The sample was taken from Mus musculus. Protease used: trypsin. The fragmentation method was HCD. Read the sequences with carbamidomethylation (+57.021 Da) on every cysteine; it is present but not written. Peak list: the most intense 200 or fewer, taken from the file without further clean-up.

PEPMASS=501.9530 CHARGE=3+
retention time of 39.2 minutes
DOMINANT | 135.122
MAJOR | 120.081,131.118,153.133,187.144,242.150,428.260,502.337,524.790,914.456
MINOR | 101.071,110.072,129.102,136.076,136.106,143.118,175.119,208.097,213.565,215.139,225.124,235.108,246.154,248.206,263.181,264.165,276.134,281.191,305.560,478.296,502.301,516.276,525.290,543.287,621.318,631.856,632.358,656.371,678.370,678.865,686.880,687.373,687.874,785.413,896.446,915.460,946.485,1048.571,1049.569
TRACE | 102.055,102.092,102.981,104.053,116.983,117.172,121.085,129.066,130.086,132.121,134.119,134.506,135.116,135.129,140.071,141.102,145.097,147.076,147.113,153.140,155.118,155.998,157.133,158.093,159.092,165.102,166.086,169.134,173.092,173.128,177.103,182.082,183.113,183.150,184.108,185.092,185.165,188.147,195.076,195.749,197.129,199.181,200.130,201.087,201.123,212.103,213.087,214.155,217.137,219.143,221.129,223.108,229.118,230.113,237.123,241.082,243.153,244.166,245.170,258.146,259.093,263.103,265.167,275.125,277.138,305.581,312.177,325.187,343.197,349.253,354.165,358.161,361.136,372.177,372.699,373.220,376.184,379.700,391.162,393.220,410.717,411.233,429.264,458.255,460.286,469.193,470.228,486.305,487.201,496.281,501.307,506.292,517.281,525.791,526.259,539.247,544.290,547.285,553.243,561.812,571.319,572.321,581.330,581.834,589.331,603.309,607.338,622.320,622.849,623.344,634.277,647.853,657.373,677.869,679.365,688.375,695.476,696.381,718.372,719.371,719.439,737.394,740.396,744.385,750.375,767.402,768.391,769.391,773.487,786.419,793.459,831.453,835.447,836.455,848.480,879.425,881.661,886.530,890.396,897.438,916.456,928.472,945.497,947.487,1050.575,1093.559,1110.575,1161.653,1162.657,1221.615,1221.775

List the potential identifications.
LQTLK[Label:13C(6)]EELDFQK[Label:13C(6)] (prob. 0.99)

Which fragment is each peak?
imm Q = 101.071; imm E = 102.055; imm F = 120.081; imm F 13C = 121.085; y1-H2O = 135.122; y1-NH3 = 136.106; y1 = 153.133; int(TL-CO) = 187.144; int(TL-CO) 13C = 188.147; int(TL-H2O) = 197.129; int(LD-CO) = 201.123; int(QT-H2O) = 212.103; a2 = 214.155; int(TL) = 215.139; b2-NH3 = 225.124; int(LD) = 229.118; int(QT) = 230.113; int(DF-CO) = 235.108; int(EE-H2O) = 241.082; b2 = 242.150; b2 13C = 243.153; int(LK[Label:13C(6)]) = 248.206; int(EE) = 259.093; int(DF) = 263.103; y2-H2O = 263.181; y2-NH3 = 264.165; y2-NH3 13C = 265.167; int(FQ) = 276.134; int(FQ) 13C = 277.138; y2 = 281.191; b3-H2O = 325.187; b3 = 343.197; int(TLK[Label:13C(6)]) = 349.253; int(EEL-H2O) = 354.165; int(ELD) = 358.161; int(EEL) = 372.177; int(LDF) = 376.184; int(DFQ) = 391.162; y3-NH3 = 411.233; y3 = 428.260; y3 13C = 429.264; int(TLK[Label:13C(6)]E) = 478.296; int(EELD) = 487.201; p-NH3 3+ = 496.281; int(LK[Label:13C(6)]EE) = 506.292; y8-NH3 2+ = 516.276; y8 2+ = 524.790; y8 2+ 13C = 525.290; y8 2+ 13C2 = 525.791; y4-NH3 = 526.259; y4 = 543.287; y4 13C = 544.290; y9 2+ = 581.330; y9 2+ 13C = 581.834; y10-H2O 2+ = 622.849; y10 2+ = 631.856; y10 2+ 13C = 632.358; y5 = 656.371; y5 13C = 657.373; y11-H2O 2+ = 686.880; y11-NH3 2+ = 687.373; y11-NH3 2+ 13C = 687.874; y11-NH3 2+ 13C2 = 688.375; b6 = 719.439; y6-H2O = 767.402; y6-NH3 = 768.391; y6-NH3 13C = 769.391; y6 = 785.413; y6 13C = 786.419; b7-NH3 = 831.453; b7 = 848.480; y7-H2O = 896.446; y7-NH3 = 897.438; y7 = 914.456; y7 13C = 915.460; y7 13C2 = 916.456; y8 = 1048.571; y8 13C = 1049.569; y8 13C2 = 1050.575; y9 = 1161.653; y9 13C = 1162.657

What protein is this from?
Prelamin-A/C (Lmna, P48678), residues 197 to 208.

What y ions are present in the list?
y1, y2, y3, y4, y5, y6, y7, y8, y9 and y10.